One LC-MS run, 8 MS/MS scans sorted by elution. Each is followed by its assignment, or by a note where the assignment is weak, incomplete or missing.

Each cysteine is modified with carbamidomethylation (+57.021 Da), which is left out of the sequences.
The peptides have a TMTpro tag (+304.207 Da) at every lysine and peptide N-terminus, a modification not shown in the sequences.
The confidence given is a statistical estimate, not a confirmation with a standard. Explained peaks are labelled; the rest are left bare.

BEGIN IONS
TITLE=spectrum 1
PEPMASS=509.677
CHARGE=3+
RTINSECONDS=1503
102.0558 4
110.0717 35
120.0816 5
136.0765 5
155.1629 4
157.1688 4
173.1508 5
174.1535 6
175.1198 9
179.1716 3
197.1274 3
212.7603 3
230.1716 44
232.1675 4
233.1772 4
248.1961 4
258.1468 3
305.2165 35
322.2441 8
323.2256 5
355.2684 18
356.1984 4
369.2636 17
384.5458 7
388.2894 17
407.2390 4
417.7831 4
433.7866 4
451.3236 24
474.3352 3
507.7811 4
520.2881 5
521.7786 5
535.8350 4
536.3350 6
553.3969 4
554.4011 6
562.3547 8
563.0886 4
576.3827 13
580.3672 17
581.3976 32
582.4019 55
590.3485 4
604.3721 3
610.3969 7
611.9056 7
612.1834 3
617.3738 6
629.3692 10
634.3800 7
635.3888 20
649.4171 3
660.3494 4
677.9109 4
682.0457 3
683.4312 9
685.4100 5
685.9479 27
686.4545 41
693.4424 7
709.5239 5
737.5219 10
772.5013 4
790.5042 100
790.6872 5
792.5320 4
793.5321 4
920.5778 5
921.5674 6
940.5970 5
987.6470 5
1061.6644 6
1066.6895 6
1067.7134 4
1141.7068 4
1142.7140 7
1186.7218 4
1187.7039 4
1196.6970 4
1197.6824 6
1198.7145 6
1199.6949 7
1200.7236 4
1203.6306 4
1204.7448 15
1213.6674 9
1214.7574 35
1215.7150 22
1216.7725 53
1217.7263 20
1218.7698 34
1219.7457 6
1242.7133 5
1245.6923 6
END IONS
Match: unassigned

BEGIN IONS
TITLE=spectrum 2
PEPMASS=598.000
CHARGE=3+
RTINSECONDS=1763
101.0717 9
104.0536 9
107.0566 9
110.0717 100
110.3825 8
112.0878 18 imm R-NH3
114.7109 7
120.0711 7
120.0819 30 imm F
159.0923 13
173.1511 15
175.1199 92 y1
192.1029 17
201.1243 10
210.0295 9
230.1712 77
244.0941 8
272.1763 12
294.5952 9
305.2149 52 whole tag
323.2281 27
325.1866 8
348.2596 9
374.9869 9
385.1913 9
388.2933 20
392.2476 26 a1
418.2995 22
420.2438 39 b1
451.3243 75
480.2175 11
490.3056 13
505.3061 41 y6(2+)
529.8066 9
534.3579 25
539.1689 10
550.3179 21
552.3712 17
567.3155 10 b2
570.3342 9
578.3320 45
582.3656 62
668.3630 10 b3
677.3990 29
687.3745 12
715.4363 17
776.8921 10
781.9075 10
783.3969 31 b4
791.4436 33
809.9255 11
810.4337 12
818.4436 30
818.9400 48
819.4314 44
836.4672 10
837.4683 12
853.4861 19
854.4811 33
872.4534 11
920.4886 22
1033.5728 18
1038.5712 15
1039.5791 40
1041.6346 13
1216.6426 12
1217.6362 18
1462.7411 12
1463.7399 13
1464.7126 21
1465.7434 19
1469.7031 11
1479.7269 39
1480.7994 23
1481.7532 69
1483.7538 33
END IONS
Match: DFTDSSLKDR, weak, 50%; alternatively none of these, weak, 50%

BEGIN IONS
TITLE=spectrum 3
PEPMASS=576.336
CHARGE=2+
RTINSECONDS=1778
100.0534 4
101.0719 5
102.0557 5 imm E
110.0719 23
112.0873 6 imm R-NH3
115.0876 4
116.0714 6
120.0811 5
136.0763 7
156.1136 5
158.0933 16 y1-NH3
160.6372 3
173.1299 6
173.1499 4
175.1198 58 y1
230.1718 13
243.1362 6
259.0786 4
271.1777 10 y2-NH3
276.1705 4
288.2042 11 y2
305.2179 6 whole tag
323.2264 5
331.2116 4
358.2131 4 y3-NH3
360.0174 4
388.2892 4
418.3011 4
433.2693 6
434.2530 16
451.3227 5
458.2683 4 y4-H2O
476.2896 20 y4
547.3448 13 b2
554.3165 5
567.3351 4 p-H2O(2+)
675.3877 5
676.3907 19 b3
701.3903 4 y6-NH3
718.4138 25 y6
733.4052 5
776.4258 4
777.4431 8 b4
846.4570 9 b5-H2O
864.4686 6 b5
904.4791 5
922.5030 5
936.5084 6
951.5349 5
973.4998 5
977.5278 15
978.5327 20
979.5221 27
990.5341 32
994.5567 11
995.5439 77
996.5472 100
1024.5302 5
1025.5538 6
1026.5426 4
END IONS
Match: ELETSLR, strong, 85%; alternatively none of these, very weak, 15%
Source protein: Formin-like protein 1 (Fmnl1, Q9JL26); Organism: Mus musculus

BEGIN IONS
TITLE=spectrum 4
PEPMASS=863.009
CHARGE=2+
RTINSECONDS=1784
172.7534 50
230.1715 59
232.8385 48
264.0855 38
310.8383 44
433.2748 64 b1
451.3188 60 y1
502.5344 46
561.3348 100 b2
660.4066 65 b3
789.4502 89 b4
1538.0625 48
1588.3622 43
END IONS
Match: QQVEAAETIK, strong, 90%
Source protein: Microtubule-actin cross-linking factor 1, isoforms 6/7 (Macf1, Q69ZZ9); Organism: Mus musculus

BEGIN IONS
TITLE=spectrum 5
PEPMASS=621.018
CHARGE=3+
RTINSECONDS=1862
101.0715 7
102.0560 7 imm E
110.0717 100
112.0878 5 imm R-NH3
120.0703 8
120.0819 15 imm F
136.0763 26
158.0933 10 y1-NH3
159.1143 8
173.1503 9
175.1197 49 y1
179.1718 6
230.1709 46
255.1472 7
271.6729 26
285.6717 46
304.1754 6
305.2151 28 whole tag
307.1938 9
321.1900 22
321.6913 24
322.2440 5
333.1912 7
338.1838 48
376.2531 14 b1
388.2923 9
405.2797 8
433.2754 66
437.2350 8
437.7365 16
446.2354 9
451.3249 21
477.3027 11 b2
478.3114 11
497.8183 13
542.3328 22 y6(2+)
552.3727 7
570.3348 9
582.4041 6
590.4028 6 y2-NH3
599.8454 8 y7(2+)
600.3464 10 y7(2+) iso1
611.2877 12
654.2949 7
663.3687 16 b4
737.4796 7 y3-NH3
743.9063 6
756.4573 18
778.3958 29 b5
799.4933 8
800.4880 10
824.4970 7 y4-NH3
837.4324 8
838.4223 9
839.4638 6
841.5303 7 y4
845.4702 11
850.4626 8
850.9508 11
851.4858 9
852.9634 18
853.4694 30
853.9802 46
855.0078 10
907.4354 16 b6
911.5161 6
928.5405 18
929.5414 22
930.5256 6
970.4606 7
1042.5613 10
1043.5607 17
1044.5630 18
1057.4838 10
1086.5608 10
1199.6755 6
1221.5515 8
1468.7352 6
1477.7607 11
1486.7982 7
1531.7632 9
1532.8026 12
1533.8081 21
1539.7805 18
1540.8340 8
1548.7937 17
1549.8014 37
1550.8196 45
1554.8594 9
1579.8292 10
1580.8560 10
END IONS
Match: ATADDELSFKR, strong, 90%
Source protein: Growth factor receptor-bound protein 2 (Grb2, Q60631); Organism: Mus musculus

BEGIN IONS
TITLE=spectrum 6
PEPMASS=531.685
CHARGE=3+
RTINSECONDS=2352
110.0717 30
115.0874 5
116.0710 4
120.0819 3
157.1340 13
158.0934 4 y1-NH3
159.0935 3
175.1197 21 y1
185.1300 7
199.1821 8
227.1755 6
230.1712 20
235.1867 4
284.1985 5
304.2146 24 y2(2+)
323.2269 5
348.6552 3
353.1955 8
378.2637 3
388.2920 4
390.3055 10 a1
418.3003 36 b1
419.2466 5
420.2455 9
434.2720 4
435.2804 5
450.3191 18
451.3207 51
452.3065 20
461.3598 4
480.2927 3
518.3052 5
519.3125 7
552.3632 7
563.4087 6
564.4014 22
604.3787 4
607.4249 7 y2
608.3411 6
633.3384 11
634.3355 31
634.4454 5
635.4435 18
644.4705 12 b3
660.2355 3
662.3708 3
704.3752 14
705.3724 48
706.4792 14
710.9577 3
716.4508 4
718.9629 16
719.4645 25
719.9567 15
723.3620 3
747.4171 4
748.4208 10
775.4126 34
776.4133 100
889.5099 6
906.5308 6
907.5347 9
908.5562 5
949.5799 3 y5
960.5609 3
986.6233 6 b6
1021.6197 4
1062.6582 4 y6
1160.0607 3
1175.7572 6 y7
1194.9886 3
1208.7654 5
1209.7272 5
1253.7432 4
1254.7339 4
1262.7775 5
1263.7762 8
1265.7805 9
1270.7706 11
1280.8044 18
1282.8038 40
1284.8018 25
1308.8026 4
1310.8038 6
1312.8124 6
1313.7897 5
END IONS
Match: LLLLNDKR, weak, 50%; alternatively none of these, weak, 50%

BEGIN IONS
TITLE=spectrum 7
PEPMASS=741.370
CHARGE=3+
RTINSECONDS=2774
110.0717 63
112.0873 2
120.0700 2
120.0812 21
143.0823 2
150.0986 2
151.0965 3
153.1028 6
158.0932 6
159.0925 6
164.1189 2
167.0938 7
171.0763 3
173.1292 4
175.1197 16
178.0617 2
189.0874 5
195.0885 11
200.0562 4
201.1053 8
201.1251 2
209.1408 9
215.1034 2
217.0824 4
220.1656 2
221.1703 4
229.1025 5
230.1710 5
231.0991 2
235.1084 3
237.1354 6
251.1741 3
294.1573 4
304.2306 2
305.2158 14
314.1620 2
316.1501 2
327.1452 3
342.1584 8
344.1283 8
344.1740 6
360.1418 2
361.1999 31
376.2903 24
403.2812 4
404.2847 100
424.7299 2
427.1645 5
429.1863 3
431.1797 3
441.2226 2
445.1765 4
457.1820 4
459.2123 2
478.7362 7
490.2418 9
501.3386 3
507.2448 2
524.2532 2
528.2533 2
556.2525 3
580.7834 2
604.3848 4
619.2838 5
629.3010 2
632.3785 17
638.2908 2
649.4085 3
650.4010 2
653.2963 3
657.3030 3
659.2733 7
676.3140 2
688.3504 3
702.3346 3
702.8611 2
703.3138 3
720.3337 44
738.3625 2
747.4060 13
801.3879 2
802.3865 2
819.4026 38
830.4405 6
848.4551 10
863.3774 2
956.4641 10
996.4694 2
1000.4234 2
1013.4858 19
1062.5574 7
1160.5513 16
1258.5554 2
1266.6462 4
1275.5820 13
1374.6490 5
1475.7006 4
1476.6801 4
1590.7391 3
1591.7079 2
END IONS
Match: unassigned

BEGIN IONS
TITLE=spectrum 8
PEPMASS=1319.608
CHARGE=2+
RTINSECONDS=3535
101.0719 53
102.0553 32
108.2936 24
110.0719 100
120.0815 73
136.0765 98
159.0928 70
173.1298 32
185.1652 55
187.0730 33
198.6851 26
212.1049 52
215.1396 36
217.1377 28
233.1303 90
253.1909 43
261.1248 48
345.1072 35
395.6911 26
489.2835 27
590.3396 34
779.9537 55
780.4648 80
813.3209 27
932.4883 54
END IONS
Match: not identified

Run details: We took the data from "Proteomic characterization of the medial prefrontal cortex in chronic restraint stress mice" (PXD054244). Sample species: Mus musculus. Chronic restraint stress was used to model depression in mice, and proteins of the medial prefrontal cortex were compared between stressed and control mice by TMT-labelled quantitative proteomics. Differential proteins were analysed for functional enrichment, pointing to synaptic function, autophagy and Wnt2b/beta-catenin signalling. Experimental condition: material: medial prefrontal cortex. Cleavage enzyme: trypsin. Instrument = Orbitrap Fusion Lumos.